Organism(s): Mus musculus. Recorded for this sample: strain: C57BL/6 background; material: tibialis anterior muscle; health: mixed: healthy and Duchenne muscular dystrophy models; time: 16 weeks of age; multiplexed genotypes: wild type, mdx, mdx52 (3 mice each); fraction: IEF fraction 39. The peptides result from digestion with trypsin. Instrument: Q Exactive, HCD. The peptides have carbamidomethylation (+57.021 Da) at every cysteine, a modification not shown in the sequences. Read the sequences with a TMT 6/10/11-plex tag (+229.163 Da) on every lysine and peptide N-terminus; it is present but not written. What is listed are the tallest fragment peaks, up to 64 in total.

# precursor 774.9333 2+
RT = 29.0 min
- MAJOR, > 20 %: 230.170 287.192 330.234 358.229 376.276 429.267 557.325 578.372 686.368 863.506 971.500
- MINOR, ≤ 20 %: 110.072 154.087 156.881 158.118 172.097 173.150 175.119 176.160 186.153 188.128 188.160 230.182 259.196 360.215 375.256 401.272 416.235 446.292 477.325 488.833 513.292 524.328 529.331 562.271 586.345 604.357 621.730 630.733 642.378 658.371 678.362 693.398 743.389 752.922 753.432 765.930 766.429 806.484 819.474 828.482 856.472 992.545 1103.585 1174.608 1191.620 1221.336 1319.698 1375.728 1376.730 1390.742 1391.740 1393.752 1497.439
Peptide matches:
1) GAAQEGLDTTK (prob. 0.99)
Elemental formula: C60[13C]8H115N15[15N]2O23
Calculated mass: 1547.8561 Da
Bond coverage: 10 of 10
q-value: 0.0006
Source protein: Perilipin-4 (Plin4, A0A571BEC9)
Position in protein: 576-586
Organism: Mus musculus
Stretches of unproven order: none
Marked peaks:
- cleaved tag, 230.170
- y3, 578.372
- y1, 376.276
- b2, 358.229
- b8, 971.500
- b4, 557.325
- a2, 330.234
- b1, 287.192
- b3, 429.267
- b5, 686.368
- y6, 863.506
- y2, 477.325
- b6, 743.389
- y4, 693.398
- prec-NH3++, 766.429
- a5, 658.371
- a3, 401.272
- b7, 856.472
- a4, 529.331
- y7, 992.545
- y5, 806.484
- a1, 259.196
- a7, 828.482
- prec-H2O++, 765.930
- y8-NH3, 1103.585
- y9-NH3, 1174.608